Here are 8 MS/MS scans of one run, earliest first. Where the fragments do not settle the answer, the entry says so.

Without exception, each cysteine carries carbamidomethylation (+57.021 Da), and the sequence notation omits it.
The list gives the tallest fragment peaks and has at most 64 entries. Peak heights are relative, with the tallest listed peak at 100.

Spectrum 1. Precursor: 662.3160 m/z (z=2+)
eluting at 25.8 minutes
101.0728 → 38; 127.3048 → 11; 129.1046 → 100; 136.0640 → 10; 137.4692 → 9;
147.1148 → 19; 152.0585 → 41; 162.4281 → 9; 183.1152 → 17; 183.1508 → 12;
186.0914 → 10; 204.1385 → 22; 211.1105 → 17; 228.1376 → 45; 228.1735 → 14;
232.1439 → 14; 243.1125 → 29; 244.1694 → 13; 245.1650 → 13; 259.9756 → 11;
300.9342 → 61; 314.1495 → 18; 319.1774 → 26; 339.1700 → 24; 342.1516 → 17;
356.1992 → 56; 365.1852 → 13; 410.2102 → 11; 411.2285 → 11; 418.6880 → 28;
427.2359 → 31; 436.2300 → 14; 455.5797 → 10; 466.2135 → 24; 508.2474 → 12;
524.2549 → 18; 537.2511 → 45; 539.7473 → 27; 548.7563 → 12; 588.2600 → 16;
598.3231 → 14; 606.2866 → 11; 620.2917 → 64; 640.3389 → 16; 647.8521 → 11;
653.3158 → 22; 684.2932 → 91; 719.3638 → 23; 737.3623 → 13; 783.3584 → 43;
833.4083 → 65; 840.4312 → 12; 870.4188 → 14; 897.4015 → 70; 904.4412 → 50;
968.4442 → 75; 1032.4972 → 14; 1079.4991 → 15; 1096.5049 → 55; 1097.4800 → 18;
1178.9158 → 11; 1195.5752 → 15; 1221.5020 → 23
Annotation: 232.1439 = y2, 319.1774 = y3, 466.2135 = y4, 537.2511 = y5, 684.2932 = y6, 783.3584 = y7, 897.4015 = y8, 968.4442 = y9, 1096.5049 = y10, 548.7563 = y10^2, 228.1376 = b2, 356.1992 = b3, 427.2359 = b4, 620.2917 = y6-64, 719.3638 = y7-64, 833.4083 = y8-64, 904.4412 = y9-64, 539.7473 = y10-18^2, 211.1105 = b2-17, 339.1700 = b3-17, 410.2102 = b4-17, 524.2549 = b5-17, 653.3158 = prec-18^2, 186.0914 = AN internal, 243.1125 = NQ internal, 314.1495 = NQA internal, 101.0728 = Imm-Q
Candidate sequences:
* LNQANVM(+15.99)AM(+15.99)SGR, 90%
Modified residues: oxidation on M7 and oxidation on M9 | Mass error: +7.8 ppm | Bond coverage: 9 of 11 | Source protein: Potassium-transporting ATPase ATP-binding subunit (kdpB, A0A2X0RXI4) | Position in protein: 283-294 | Observed mass: 1322.617 Da

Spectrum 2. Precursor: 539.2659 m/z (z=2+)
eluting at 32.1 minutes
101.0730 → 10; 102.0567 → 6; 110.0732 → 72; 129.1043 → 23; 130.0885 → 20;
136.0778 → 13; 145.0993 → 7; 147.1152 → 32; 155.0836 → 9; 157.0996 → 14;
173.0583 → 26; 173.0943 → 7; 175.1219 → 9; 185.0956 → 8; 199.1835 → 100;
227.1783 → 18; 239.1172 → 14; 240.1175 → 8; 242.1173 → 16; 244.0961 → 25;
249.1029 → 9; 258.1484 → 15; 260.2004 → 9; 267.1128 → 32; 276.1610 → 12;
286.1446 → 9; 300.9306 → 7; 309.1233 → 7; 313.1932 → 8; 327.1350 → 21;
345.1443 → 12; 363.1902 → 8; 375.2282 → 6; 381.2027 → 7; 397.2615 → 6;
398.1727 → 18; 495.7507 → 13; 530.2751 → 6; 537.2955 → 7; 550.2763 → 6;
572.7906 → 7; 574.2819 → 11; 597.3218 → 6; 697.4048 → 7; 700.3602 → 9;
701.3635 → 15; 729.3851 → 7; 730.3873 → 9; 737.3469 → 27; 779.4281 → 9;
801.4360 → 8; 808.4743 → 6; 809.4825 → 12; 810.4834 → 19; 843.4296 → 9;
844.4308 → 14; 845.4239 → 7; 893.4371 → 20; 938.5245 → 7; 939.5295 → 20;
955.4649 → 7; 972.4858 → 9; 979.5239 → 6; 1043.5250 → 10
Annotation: 175.1219 = y1, 574.2819 = y4, 737.3469 = y5, 893.4371 = y7, 495.7507 = y8^2, 185.0956 = b2, 242.1173 = b3, 972.4858 = y8-18, 157.0996 = a2, 110.0732 = Imm-H, 136.0778 = Imm-Y
Candidate sequences:
* SPGVYFHDR, 99%
Modified residues: none | Mass error: +12.3 ppm | Bond coverage: 6 of 8 | Source protein: DNA-directed RNA polymerase subunit beta (rpoB, A0A1D2JV75) | Position in protein: 141-149 | Observed mass: 1076.517 Da

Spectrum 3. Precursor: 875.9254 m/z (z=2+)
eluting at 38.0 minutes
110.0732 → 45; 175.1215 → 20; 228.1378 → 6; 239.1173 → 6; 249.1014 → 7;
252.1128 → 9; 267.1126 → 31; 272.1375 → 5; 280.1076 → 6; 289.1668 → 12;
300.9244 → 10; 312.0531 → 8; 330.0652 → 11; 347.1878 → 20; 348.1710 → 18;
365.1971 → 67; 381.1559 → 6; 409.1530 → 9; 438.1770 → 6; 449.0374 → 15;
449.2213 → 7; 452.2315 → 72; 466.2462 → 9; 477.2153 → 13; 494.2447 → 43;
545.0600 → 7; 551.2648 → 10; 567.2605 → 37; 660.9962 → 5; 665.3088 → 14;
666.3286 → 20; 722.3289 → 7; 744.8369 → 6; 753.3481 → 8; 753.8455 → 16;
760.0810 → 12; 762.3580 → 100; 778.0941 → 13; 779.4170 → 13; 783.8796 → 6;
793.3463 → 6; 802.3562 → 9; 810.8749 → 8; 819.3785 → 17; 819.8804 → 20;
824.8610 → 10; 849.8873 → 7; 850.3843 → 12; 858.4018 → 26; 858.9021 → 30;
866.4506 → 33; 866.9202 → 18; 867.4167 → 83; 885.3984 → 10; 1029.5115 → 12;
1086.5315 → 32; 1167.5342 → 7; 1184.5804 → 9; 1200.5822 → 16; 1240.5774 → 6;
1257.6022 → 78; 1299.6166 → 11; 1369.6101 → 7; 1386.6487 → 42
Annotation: 175.1215 = y1, 289.1668 = y2, 452.2315 = y3, 567.2605 = y4, 666.3286 = y5, 779.4170 = y6, 866.4506 = y7, 1029.5115 = y8, 1086.5315 = y9, 1200.5822 = y10, 1257.6022 = y11, 1386.6487 = y12, 762.3580 = y13^2, 819.3785 = y14^2, 228.1378 = b2, 365.1971 = b3, 494.2447 = b4, 551.2648 = b5, 665.3088 = b6, 722.3289 = b7, 885.3984 = b8, 1184.5804 = b11, 1299.6166 = b12, 272.1375 = y2-17, 1240.5774 = y11-17, 1369.6101 = y12-17, 753.3481 = y13-18^2, 753.8455 = y13-17^2, 810.8749 = y14-17^2, 347.1878 = b3-18, 348.1710 = b3-17, 477.2153 = b4-17, 466.2462 = a4, 866.9202 = prec-18^2, 867.4167 = prec-17^2, 239.1173 = HE-28 internal, 249.1014 = HE-18 internal, 252.1128 = NH internal, 267.1126 = HE internal, 381.1559 = NHE internal, 438.1770 = NHEG internal, 110.0732 = Imm-H, 819.8804 = y14^2 M+1
Candidate sequences:
* LNHEGNGYSLVDYNR, 99%
Modified residues: none | Mass error: +16.7 ppm | Bond coverage: 14 of 14 | Source protein: Aspartyl/glutamyl-tRNA(Asn/Gln) amidotransferase subunit B (gatB, A0A1D2LXJ6) | Position in protein: 130-144 | Observed mass: 1749.836 Da

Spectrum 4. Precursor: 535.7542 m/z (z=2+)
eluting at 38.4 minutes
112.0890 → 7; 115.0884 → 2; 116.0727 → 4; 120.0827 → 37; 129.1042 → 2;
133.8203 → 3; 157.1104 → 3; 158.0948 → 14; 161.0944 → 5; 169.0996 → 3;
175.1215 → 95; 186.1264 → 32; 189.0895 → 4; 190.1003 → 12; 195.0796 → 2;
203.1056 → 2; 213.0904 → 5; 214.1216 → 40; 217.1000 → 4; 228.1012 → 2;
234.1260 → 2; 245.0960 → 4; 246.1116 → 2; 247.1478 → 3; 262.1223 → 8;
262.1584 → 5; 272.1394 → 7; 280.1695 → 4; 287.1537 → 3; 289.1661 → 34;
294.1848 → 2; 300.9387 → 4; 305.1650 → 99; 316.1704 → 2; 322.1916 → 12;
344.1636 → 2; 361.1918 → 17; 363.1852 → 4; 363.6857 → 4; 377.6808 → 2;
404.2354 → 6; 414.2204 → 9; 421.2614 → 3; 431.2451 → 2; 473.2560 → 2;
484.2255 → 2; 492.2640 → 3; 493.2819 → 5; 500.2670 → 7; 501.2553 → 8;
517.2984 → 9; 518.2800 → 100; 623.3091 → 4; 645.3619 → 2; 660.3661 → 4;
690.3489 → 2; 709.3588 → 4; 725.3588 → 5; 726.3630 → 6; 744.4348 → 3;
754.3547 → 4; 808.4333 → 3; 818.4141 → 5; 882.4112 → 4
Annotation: 175.1215 = y1, 492.2640 = y4, 623.3091 = y5, 754.3547 = y6, 377.6808 = y6^2, 882.4112 = y8, 189.0895 = b2, 246.1116 = b3, 157.1104 = y1-18, 158.0948 = y1-17, 690.3489 = y6-64, 818.4141 = y8-64, 228.1012 = b3-18, 161.0944 = a2, 112.0890 = Imm-R-17
Candidate sequences:
* TSGAMMM(+15.99)LGR, 75%
* TSGAMM(+15.99)MLGR, 10%
Localization is not certain.
Source protein: Phosphate acetyltransferase (pta, A0A1D2L2U4) | Position in protein: 149-158 | Observed mass: 1069.494 Da

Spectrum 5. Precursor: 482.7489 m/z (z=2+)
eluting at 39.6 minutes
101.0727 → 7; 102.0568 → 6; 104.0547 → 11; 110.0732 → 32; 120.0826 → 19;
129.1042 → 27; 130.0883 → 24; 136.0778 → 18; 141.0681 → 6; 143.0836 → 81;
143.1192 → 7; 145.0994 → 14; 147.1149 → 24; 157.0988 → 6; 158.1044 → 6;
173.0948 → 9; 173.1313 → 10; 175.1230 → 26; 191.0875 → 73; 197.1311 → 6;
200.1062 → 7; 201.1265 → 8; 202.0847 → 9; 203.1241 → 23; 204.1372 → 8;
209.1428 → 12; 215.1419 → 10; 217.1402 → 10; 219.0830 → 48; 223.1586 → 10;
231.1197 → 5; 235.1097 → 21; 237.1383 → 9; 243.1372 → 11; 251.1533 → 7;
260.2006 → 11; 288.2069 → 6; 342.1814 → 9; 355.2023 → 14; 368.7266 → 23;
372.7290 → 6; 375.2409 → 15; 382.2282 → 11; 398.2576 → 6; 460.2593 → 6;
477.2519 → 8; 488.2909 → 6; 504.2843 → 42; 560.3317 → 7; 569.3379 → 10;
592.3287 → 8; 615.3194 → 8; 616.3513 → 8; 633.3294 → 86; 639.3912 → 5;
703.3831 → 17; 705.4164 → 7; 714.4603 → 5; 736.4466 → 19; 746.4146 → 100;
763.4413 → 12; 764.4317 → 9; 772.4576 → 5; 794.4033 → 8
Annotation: 175.1230 = y1, 288.2069 = y2, 375.2409 = y3, 504.2843 = y4, 633.3294 = y5, 746.4146 = y6, 219.0830 = b2, 615.3194 = y5-18, 191.0875 = a2, 102.0568 = Imm-E, 104.0547 = Imm-M
Candidate sequences:
* SMIEESLR, 99%
Modified residues: none | Mass error: +14.2 ppm | Bond coverage: 6 of 7 | Source protein: Putative transcriptional regulator (NifA/NtrC family), LevR (BTBSAS_40058, A0A1D2KTN0) | Position in protein: 485-492 | Observed mass: 963.483 Da

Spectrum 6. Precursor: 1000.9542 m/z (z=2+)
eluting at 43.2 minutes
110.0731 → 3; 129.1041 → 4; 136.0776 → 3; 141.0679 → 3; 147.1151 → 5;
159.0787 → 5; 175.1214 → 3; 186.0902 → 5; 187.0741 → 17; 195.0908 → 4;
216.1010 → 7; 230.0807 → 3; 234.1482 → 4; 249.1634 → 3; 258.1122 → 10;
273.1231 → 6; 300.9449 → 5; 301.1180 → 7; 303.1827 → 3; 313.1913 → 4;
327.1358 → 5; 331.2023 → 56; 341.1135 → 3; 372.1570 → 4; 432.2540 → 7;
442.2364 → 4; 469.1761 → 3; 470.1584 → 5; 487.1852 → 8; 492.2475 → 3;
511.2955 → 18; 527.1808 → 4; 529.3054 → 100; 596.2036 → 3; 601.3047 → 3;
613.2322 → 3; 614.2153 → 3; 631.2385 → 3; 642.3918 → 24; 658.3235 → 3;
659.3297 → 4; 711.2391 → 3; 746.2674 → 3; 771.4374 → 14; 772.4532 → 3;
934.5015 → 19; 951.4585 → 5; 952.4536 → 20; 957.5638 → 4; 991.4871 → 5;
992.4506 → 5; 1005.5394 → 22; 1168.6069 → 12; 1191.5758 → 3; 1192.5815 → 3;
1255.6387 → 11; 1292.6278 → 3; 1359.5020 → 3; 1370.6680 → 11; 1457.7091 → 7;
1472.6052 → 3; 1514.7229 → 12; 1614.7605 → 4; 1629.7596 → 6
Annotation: 147.1151 = y1, 234.1482 = y2, 331.2023 = y3, 432.2540 = y4, 529.3054 = y5, 642.3918 = y6, 771.4374 = y7, 934.5015 = y8, 1005.5394 = y9, 1168.6069 = y10, 1255.6387 = y11, 1370.6680 = y12, 1457.7091 = y13, 1514.7229 = y14, 1629.7596 = y15, 187.0741 = b2, 258.1122 = b3, 372.1570 = b4, 487.1852 = b5, 631.2385 = b7, 746.2674 = b8, 1472.6052 = b14, 129.1041 = y1-18, 313.1913 = y3-18, 511.2955 = y5-18, 469.1761 = b5-18, 470.1584 = b5-17, 527.1808 = b6-17, 613.2322 = b7-18, 614.2153 = b7-17, 159.0787 = a2, 186.0902 = AN internal, 230.0807 = ND internal, 301.1180 = AND internal, 136.0776 = Imm-Y
Candidate sequences:
* GEANDGSDSYAYEIPTPSK, 99%
Modified residues: none | Mass error: +14.6 ppm | Bond coverage: 17 of 18 | Observed mass: 1999.894 Da

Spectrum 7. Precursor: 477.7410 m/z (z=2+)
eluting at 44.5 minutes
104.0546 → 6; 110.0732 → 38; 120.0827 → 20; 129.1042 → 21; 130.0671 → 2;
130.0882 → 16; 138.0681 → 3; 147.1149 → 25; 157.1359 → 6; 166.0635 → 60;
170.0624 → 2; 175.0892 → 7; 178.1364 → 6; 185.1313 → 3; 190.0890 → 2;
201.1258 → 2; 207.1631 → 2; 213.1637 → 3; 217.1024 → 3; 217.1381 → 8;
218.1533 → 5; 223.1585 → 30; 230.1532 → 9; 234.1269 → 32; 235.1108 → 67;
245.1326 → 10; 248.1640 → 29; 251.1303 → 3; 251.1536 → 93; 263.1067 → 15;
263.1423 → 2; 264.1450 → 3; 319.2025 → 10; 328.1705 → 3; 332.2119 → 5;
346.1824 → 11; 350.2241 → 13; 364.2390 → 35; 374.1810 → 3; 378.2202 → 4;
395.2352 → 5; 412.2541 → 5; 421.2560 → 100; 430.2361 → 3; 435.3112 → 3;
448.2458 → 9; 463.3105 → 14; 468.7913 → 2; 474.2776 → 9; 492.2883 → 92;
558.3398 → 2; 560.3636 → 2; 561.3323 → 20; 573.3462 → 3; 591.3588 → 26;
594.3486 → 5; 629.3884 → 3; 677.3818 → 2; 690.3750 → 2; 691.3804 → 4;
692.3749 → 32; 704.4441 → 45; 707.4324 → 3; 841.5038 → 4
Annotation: 147.1149 = y1, 218.1533 = y2, 319.2025 = y3, 448.2458 = y4, 561.3323 = y5, 692.3749 = y6, 263.1067 = b2, 129.1042 = y1-18, 130.0882 = y1-17, 201.1258 = y2-17, 430.2361 = y4-18, 235.1108 = a2, 374.1810 = MLE internal, 104.0546 = Imm-M, 120.0827 = Imm-F
Candidate sequences:
* DFMLETAK, 99%
Modified residues: none | Mass error: +15.3 ppm | Bond coverage: 6 of 7 | Observed mass: 953.467 Da
Likely also present: IHLVPFTK [z=2] - 248.1640 = y2, 251.1536 = b2, 364.2390 = b3, 395.2352 = y3, 463.3105 = b4, 492.2883 = y4, 560.3636 = b5, 591.3588 = y5, 704.4441 = y6, 707.4324 = b6, 841.5038 = y7

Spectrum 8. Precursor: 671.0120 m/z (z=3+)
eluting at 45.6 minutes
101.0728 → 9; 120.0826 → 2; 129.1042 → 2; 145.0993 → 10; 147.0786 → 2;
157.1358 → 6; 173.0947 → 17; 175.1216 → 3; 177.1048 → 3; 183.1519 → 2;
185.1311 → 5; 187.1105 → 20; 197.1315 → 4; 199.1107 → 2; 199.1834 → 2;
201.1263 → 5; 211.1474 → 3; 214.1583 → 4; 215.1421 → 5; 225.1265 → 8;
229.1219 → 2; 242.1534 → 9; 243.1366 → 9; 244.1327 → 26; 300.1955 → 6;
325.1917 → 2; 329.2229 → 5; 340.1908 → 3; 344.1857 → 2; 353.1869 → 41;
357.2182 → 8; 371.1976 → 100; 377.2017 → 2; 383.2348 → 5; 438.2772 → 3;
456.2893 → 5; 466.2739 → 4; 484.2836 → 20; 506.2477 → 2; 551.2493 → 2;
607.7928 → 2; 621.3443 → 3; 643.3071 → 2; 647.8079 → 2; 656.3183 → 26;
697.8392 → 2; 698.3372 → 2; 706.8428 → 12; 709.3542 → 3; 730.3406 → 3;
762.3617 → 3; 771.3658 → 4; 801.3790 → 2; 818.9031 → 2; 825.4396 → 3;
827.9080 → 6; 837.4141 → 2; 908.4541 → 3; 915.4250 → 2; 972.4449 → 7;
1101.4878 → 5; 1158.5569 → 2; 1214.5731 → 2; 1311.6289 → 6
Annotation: 175.1216 = y1, 377.2017 = y3, 506.2477 = y4, 643.3071 = y5, 730.3406 = y6, 801.3790 = y7, 915.4250 = y8, 972.4449 = y9, 1101.4878 = y10, 551.2493 = y10^2, 1214.5731 = y11, 607.7928 = y11^2, 1311.6289 = y12, 656.3183 = y12^2, 706.8428 = y13^2, 771.3658 = y14^2, 827.9080 = y15^2, 173.0947 = b2, 244.1327 = b3, 357.2182 = b4, 647.8079 = y12-17^2, 697.8392 = y13-18^2, 762.3617 = y14-18^2, 818.9031 = y15-18^2, 145.0993 = a2, 329.2229 = a4, 340.1908 = PLE internal, 344.1857 = LET internal, 698.3372 = y13-18^2 M+1
Candidate sequences:
* TAAILETPLEGNASHEMAR, 99%
Modified residues: none | Mass error: +15.0 ppm | Bond coverage: 16 of 18 | Source protein: Holliday junction branch migration complex subunit RuvB (ruvB, A0A1D2KC19) | Position in protein: 194-212 | Observed mass: 2010.014 Da
Likely also present: IASYAQGFAQMR [z=2] - 185.1311 = b2, 709.3542 = y6, 837.4141 = y7, 908.4541 = y8, 1158.5569 = y10

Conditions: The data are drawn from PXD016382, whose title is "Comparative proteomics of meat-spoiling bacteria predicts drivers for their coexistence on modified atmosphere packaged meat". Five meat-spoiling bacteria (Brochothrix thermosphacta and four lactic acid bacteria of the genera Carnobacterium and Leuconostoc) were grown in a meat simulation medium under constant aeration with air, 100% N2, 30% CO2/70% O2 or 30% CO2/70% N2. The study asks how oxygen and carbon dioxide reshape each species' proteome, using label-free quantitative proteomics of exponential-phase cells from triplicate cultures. Sample details: material: bacterial cells; medium: meat simulation medium; time: exponential growth phase. Protein cleavage by trypsin. How were the spectra acquired? On Q Exactive HF-X, using HCD.